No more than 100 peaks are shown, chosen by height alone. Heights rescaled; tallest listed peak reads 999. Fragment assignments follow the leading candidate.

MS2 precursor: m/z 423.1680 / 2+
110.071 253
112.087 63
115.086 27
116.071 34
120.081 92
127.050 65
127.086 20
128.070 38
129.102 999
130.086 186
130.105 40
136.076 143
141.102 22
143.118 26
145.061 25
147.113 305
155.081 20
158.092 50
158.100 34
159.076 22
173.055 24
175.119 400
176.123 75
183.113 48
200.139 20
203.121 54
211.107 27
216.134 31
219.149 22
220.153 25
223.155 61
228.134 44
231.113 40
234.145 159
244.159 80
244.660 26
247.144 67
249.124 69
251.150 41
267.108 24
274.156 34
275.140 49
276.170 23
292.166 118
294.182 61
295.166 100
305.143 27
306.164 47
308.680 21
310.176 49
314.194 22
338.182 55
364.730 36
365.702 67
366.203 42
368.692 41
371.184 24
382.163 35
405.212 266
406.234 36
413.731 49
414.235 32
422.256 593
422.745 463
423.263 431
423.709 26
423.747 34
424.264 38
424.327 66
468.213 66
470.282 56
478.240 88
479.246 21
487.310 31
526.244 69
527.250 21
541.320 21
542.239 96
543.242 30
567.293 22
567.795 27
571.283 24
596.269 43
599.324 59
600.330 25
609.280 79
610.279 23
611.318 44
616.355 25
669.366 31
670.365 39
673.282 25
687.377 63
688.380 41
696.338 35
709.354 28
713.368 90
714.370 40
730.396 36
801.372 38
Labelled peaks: 112.087 imm. R-NH3; 136.076 imm. Y; 145.061 a2+; 158.092 y1-NH3+; 173.055 b2+; 175.119 y1+; 176.123 y1+ M+1; 338.182 y2+; 526.244 y4+; 527.250 y4+ M+1; 609.280 y5-CH4SO+; 610.279 y5-CH4SO+ M+1; 673.282 y5+
Best hit: GDM(ox)GMYR
Confidence in the match: about even, 55%
Could also be: GDMGM(ox)YR, less likely, 30%

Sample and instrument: Enzymatic digestion was performed using trypsin. Measured on Orbitrap Exploris 480 (HCD).